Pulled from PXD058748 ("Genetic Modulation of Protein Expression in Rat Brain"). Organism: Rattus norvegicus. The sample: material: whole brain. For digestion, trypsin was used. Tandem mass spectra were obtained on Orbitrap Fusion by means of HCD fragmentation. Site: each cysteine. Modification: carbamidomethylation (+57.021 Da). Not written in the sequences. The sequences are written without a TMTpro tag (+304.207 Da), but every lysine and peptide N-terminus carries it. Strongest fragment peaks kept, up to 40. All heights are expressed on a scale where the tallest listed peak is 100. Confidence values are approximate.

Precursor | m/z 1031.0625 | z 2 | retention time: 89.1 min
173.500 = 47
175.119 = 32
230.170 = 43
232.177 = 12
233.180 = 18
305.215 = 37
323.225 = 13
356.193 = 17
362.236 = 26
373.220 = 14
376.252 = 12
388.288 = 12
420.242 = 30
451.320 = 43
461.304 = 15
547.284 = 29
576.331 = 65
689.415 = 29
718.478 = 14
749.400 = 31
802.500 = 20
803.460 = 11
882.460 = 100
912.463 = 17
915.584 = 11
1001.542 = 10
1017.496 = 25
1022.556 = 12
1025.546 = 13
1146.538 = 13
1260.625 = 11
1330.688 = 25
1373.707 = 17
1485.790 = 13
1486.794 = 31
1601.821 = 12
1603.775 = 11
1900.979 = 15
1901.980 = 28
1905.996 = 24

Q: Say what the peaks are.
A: {"y1": 175.119, "y3": 373.220, "y5": 547.284, "y10": 1017.496, "y11": 1146.538, "y14": 1485.790, "b1": 362.236, "b2": 461.304, "b3": 576.331, "b4": 689.415, "b5": 802.500, "b6": 915.584, "y3-17": 356.193, "precursor-17^2": 1022.556, "cleaved tag": 305.215}

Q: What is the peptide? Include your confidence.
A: GVDLLLEGVQGESSPTR
Match confidence: 99%
Alternatives: n/a

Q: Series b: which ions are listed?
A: b1, b2, b3, b4, b5 and b6.

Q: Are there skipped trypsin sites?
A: None.